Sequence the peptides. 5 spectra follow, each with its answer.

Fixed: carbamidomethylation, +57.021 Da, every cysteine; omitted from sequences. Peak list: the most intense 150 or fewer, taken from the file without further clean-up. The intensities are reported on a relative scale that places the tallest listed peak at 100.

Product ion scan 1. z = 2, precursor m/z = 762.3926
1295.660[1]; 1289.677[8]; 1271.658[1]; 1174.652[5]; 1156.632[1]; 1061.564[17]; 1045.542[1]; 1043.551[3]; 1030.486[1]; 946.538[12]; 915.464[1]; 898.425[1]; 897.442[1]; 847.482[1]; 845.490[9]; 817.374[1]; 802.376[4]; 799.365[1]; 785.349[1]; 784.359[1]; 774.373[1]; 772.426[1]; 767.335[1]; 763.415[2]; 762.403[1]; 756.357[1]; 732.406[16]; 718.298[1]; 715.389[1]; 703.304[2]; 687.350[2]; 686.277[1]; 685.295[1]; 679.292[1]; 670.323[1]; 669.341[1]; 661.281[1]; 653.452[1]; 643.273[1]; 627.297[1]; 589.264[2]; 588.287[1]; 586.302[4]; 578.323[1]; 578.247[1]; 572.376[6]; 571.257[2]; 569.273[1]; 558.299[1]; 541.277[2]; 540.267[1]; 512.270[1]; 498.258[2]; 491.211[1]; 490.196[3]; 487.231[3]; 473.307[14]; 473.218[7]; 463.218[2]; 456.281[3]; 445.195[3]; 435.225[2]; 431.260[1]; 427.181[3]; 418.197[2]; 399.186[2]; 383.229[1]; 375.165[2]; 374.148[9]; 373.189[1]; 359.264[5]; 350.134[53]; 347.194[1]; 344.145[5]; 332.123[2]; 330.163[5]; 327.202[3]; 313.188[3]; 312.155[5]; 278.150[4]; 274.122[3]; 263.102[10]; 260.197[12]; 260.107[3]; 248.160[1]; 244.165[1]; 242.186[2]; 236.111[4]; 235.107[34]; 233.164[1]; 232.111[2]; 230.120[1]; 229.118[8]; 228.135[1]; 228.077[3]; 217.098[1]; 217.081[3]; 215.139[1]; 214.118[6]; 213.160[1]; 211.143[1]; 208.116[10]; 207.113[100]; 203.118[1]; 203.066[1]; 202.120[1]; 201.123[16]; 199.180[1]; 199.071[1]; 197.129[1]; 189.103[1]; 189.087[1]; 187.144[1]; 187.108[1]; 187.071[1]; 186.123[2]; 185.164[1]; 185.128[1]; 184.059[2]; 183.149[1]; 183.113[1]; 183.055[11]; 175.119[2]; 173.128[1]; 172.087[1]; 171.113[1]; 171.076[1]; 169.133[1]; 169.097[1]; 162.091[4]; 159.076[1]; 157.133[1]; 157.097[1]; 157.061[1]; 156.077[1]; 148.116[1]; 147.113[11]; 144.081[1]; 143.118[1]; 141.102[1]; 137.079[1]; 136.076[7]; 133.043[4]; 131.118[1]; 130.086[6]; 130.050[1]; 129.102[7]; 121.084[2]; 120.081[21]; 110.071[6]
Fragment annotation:
imm(F)	120.081
imm(F) isotope	121.084
y1-H2O	129.102
y1-NH3	130.086
imm(C(cam))	133.043
y1	147.113
y1 isotope	148.116
int VL-CO	185.164
int VN-CO	186.123
int TL-CO	187.144
int DT-CO	189.087
int TL-H2O	197.129
int DT-H2O	199.071
int DL-CO	201.123
a2	207.113
a2 isotope	208.116
int VL	213.160
int VN	214.118
int TL	215.139
int DT	217.081
b2-H2O	217.098
int DL	229.118
int DL isotope	230.120
int CV-CO	232.111
b2	235.107
b2 isotope	236.111
y2-H2O	242.186
int CV	260.107
y2	260.197
int FD	263.102
int LC	274.122
int LDT-H2O	312.155
int VNV	313.188
int NVL	327.202
int LDT	330.163
b3-H2O	332.123
int DLD	344.145
b3	350.134
y3	359.264
int LCV	373.189
int CVN	374.148
a4	435.225
int DLDT	445.195
y4-NH3	456.281
b4	463.218
int CVNV	473.218
y4	473.307
int LCVN	487.231
int DTLC	490.196
int FDLD	491.211
y5	572.376
b5	578.247
b6-H2O	661.281
b6	679.292
y6	732.406
b7-H2O	774.373
y7	845.490
y8	946.538
y9-H2O	1043.551
y9	1061.564
y10-H2O	1156.632
y10	1174.652
y11-H2O	1271.658
y11	1289.677
Proposed sequence: SFDLDTLCVNVLK (confidence 0.99)
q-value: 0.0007 | Order taken from the database: S1-F2

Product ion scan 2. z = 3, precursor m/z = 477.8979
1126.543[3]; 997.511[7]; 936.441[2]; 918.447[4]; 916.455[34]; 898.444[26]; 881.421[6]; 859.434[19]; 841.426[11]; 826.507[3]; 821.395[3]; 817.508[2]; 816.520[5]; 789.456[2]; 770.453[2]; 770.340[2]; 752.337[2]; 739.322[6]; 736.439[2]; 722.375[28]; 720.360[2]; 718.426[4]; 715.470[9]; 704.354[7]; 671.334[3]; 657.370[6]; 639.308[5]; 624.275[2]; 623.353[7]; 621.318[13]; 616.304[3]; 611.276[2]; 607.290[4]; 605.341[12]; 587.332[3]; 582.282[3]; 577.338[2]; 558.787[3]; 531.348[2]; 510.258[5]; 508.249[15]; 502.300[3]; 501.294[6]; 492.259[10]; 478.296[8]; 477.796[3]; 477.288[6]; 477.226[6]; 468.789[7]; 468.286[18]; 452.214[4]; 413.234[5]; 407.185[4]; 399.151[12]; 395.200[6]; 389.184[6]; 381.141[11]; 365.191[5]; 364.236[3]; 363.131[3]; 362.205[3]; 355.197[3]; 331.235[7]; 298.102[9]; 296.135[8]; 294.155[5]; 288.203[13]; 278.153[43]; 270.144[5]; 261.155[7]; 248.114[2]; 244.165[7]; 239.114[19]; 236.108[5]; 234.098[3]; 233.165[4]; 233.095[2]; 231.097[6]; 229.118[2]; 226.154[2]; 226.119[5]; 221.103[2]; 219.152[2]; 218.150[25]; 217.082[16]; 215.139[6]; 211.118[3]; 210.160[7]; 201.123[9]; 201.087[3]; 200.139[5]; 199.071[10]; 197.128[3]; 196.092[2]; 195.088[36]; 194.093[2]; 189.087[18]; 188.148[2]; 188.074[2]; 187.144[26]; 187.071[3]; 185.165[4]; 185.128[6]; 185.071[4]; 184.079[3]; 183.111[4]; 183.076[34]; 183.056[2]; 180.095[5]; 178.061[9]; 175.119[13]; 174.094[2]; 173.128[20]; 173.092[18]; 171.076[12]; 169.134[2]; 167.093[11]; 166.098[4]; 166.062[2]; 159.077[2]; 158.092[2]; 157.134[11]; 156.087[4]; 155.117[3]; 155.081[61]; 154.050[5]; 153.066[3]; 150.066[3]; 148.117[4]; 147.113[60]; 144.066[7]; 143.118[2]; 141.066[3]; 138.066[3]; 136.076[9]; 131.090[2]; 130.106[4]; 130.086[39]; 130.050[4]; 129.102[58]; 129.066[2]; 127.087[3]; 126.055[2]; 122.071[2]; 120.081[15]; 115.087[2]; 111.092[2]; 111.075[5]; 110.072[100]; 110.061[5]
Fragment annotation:
imm(H)	110.072
imm(H) isotope	111.075
y1-H2O	129.102
y1-NH3	130.086
y1-H2O isotope	130.106
y1-NH3 isotope	131.090
y1	147.113
y1 isotope	148.117
int AD-CO	159.077
int GH-CO	167.093
a2	173.092
int TV-CO	173.128
a2 isotope	174.094
b2-H2O	183.076
int TV-H2O	183.111
b2-H2O isotope	184.079
int AD	187.071
int TL-CO	187.144
int TL-CO isotope	188.148
int DT-CO	189.087
int GH	195.088
int GH isotope	196.092
int TL-H2O	197.128
int DT-H2O	199.071
b2	201.087
int TV	201.123
int HT-CO	211.118
int TL	215.139
int DT	217.082
int HT-H2O	221.103
int TE	231.097
int HT	239.114
y2	278.153
int VGH	294.155
int GHT	296.135
b3-H2O	298.102
y3-H2O	389.184
int TVGH	395.200
b4-H2O	399.151
y10++	558.787
y11++	616.304
y6	722.375
y7-H2O	841.426
y7	859.434
y8-H2O	898.444
y8	916.455
y9-H2O	997.511
Proposed sequence: EADTVGHTLTEMK (confidence 0.99)
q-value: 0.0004 | Order taken from the database: E1-A2, T4-V5, T8-E11

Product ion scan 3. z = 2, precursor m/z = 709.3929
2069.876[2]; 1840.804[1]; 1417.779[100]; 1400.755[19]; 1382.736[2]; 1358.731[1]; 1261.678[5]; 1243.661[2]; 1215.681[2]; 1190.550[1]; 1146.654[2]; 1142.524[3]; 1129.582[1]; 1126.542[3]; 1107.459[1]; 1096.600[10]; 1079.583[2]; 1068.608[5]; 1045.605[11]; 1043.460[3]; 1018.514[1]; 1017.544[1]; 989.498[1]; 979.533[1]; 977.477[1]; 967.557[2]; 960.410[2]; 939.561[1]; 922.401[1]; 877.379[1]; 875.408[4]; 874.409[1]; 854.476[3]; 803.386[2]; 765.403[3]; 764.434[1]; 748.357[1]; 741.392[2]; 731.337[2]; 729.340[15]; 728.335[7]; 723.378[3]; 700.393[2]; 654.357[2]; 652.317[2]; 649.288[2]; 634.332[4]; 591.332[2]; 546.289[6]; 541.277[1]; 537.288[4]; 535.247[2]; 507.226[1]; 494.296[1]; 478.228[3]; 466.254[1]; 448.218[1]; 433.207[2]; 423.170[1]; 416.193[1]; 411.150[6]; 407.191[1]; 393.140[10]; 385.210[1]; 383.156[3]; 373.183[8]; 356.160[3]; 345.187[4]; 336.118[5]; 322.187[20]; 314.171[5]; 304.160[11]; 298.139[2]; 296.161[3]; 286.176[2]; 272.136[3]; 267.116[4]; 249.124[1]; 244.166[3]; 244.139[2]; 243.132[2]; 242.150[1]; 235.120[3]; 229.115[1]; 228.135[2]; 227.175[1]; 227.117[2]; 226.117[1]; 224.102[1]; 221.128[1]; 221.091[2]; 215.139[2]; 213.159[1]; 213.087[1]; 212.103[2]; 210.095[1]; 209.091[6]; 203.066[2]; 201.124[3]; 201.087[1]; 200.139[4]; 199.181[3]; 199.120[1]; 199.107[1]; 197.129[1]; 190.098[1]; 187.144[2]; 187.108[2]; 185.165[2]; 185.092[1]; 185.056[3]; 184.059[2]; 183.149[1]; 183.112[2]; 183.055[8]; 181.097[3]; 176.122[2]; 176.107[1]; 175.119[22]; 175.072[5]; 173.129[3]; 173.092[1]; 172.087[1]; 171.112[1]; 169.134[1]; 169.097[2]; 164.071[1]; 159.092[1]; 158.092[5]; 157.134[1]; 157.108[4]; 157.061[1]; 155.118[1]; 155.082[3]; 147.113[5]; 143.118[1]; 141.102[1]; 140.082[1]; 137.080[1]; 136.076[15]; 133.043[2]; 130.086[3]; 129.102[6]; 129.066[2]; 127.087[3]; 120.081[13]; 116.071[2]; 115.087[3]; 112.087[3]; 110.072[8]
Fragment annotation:
imm(R-NH3)	112.087
imm(F)	120.081
y1-H2O	157.108
y1-NH3	158.092
y1	175.119
y1 isotope	176.122
b2	244.139
int EPA	298.139
y2	322.187
a3	345.187
b3-NH3	356.160
b3	373.183
b5	541.277
b6	654.357
precursor-H2O++	700.393
b7-H2O	723.378
b7	741.392
y6	764.434
b8	854.476
a9	939.561
b9	967.557
y9	1045.605
a10	1068.608
b10-NH3	1079.583
b10	1096.600
a11	1215.681
b11	1243.661
y11	1261.678
precursor	1417.779
Proposed sequence: RSEPAISLIEFR (confidence 0.99)
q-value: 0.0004 | Order taken from the database: P4-A5

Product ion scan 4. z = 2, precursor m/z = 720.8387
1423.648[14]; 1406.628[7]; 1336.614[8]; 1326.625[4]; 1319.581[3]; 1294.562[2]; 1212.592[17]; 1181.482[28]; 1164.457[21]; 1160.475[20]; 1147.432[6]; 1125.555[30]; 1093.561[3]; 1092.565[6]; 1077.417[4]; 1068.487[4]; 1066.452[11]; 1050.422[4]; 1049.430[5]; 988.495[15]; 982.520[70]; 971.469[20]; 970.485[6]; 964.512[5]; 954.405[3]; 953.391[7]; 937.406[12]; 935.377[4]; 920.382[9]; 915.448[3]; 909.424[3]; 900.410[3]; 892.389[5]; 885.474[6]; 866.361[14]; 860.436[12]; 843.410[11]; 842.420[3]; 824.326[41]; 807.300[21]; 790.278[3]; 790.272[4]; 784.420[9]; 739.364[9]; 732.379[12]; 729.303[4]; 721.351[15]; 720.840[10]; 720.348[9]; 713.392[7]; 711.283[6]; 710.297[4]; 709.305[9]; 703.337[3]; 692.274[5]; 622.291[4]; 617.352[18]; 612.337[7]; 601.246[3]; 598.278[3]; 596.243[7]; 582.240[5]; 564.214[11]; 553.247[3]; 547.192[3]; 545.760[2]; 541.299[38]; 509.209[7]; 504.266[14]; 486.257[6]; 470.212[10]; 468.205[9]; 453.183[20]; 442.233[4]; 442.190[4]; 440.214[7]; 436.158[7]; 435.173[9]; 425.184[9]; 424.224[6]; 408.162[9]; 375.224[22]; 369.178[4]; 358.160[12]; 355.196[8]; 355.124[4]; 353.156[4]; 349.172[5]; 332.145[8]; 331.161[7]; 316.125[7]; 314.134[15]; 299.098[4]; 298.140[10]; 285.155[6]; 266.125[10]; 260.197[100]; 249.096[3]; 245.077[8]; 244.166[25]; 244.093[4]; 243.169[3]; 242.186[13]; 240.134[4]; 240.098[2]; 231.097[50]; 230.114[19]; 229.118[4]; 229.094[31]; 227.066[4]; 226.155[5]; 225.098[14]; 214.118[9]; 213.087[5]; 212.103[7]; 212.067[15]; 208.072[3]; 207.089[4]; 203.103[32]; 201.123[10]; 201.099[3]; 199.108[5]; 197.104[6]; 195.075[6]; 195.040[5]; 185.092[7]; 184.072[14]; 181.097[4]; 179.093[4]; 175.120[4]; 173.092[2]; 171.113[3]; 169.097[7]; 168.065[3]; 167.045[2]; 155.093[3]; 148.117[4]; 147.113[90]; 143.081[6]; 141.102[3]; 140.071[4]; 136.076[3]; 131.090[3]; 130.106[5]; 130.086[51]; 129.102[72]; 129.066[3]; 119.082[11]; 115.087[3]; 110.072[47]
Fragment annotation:
imm(H)	110.072
y1-H2O	129.102
y1-NH3	130.086
y1-H2O isotope	130.106
y1-NH3 isotope	131.090
y1	147.113
y1 isotope	148.117
int SH-CO	197.104
a2	201.099
int DI-CO	201.123
int SH-H2O	207.089
b2-NH3	212.067
int SH	225.098
int ED-H2O	227.066
b2	229.094
int DI	229.118
y2-H2O	242.186
y2-NH3	243.169
int QD	244.093
int ED	245.077
y2	260.197
int HQ	266.125
b3-NH3	299.098
b3	316.125
int SHQ	353.156
int DIE	358.160
y3	375.224
b4-H2O	435.173
b4-NH3	436.158
b4	453.183
y4-H2O	486.257
y4	504.266
int HQQD	509.209
b5-NH3	564.214
b10-H2O++	582.240
y10-NH3++	598.278
y5	617.352
b6-NH3	692.274
b6	709.305
precursor++	720.840
y6	732.379
b7-NH3	807.300
b7	824.326
y7-H2O	842.420
y7-NH3	843.410
y7	860.436
a8	909.424
b8-NH3	920.382
b8	937.406
y8-H2O	970.485
y8-NH3	971.469
y8	988.495
b9-NH3	1049.430
b9	1066.452
y9	1125.555
b10-NH3	1164.457
b10	1181.482
y10	1212.592
b11	1294.562
y11	1326.625
Proposed sequence: NNSHQQDIEDLK (confidence 0.99)
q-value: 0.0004 | Order taken from the database: none

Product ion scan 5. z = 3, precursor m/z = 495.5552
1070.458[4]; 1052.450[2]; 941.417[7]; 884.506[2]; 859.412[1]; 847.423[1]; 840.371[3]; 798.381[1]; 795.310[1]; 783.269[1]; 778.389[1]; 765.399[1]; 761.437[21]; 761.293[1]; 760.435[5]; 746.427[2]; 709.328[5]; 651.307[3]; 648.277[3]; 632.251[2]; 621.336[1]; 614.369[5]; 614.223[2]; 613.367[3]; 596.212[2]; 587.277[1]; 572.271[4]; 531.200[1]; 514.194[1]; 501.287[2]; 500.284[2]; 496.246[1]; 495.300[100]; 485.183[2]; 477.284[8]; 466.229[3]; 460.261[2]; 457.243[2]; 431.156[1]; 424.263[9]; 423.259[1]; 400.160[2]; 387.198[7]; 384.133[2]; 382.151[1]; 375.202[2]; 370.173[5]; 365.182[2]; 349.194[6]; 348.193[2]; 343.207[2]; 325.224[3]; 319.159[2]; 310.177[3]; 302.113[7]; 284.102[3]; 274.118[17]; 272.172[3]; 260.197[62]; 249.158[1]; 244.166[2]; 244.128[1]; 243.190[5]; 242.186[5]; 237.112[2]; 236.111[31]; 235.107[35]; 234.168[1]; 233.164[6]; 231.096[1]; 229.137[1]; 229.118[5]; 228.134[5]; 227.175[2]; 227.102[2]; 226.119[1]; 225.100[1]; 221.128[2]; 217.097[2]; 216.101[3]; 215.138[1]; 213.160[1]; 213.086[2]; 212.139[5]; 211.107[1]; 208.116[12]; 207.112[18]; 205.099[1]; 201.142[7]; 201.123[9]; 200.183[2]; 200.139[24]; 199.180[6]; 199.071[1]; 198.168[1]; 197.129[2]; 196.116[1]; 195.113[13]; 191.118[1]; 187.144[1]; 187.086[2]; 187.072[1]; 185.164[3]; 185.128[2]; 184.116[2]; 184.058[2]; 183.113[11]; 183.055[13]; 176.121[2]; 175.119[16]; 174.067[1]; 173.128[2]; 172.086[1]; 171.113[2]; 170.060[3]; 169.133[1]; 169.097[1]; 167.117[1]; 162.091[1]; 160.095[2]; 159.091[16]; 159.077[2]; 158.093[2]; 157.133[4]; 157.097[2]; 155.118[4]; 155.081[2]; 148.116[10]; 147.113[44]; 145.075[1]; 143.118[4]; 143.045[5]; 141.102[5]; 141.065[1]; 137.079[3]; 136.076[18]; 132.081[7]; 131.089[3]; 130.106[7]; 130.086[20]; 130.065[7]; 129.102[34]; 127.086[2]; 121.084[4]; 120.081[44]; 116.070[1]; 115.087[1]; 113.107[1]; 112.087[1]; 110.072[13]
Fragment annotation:
imm(H)	110.072
imm(F)	120.081
imm(F) isotope	121.084
y1-H2O	129.102
y1-NH3	130.086
y1-H2O isotope	130.106
y1-NH3 isotope	131.089
imm(Y)	136.076
imm(Y) isotope	137.079
y1	147.113
y1 isotope	148.116
imm(W)	159.091
imm(W) isotope	160.095
a2	201.123
b2-H2O	211.107
b2	229.118
y2	310.177
int MHD	384.133
a3	387.198
int HDF	400.160
int DWE	431.156
y3	457.243
int TMHD	485.183
int MHDF	531.200
y4	572.271
y5	709.328
y6	840.371
y7	941.417
y8-H2O	1052.450
y8	1070.458
Proposed sequence: IDWETMHDFYK (confidence 0.99)
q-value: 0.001 | Order taken from the database: I1-D2

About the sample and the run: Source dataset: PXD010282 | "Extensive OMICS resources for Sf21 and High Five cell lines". The study covers Spodoptera frugiperda and Trichoplusia ni. Digestion enzyme: trypsin. Where isotope peaks gave a fragment's charge, it was converted to its singly charged m/z.